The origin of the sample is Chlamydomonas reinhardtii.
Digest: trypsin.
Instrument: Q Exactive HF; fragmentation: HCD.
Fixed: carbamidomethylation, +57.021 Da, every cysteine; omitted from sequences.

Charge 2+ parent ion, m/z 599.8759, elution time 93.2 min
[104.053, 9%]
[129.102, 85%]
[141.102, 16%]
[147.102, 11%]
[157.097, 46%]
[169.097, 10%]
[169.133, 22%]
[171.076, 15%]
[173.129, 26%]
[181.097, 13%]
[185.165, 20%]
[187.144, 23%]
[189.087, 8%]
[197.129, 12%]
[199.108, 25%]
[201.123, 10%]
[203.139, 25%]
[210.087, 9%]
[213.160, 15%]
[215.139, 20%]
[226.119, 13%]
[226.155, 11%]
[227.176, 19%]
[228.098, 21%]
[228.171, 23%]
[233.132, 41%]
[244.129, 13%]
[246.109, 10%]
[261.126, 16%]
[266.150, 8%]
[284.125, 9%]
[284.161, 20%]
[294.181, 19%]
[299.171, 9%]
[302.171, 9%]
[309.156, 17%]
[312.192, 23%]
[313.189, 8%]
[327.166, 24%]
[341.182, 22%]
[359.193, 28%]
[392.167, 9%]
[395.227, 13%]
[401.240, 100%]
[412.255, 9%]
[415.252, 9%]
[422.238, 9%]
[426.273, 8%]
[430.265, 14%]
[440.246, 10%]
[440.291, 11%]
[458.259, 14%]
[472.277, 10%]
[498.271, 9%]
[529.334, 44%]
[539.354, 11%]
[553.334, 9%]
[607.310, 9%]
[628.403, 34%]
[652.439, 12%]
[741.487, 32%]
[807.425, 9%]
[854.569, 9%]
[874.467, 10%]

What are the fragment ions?
203.139	y2
401.240	y4
529.334	y5
628.403	y6
741.487	y7
854.569	y8
157.097	b2
244.129	b3
458.259	b5
226.119	b3-H2O
327.166	b4-H2O
440.246	b5-H2O
553.334	b6-H2O
129.102	a2
430.265	a5
228.098	GST-H2O internal
246.109	GST internal
284.161	STL-H2O internal
294.181	PTI-H2O internal
302.171	STL internal
312.192	PTI internal
359.193	GSTL internal
415.252	STLI internal
426.273	VKPT internal

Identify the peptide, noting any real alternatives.
- VGSTLIVKPTIA | high, 99%

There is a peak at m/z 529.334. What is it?
Ion: y5. m/z: 529.334. Corresponds to the last 5 residues (KPTIA), charge 1+.

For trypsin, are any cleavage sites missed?
Missed sites: 0.

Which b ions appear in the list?
b2, b3 and b5.

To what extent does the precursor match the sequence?
The computed m/z is 599.8739; the error is therefore +3.3 ppm.